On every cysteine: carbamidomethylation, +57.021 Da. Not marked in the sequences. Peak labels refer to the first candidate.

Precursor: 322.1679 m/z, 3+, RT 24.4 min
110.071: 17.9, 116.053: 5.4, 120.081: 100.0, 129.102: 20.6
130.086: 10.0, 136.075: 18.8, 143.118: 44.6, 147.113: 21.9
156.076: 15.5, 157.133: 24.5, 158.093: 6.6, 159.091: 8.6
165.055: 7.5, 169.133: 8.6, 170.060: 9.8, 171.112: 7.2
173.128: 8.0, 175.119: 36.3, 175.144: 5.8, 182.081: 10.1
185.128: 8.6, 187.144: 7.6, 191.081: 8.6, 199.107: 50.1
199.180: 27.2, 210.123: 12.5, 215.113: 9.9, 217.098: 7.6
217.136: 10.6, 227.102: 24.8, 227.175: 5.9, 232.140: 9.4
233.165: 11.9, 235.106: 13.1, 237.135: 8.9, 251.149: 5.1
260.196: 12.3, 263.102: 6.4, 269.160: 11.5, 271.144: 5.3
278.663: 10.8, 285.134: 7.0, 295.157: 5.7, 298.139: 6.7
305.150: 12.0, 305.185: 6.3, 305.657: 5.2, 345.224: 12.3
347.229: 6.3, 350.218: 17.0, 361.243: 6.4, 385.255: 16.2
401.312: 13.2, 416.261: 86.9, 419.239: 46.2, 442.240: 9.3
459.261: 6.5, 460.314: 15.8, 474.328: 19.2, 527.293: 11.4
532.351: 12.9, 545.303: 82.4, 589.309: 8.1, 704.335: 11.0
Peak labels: y1 at 147.11 | y3 at 305.19 | y4 at 442.24 | y5 at 589.31 | y5^2 at 295.16 | y6 at 704.34 | y1-H2O at 129.10 | y1-NH3 at 130.09 | a2 at 233.17 | immonium H at 110.07 | immonium F at 120.08
Ranking: {"LFDFHTGK": "99%"}
Molecular formula: C46H65N11O12; Theoretical neutral mass: 963.4814 Da; Mass error: +0.5 ppm; Backbone bonds with an ion: 5 of 7; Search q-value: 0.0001; Measured neutral mass: 963.482 Da; Order not fixed by the main ion series: L1-F2, T6-G7

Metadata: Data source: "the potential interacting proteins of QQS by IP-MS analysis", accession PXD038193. The sample was obtained from Arabidopsis thaliana. Digestion: trypsin. Instrument: LTQ; fragmentation: HCD.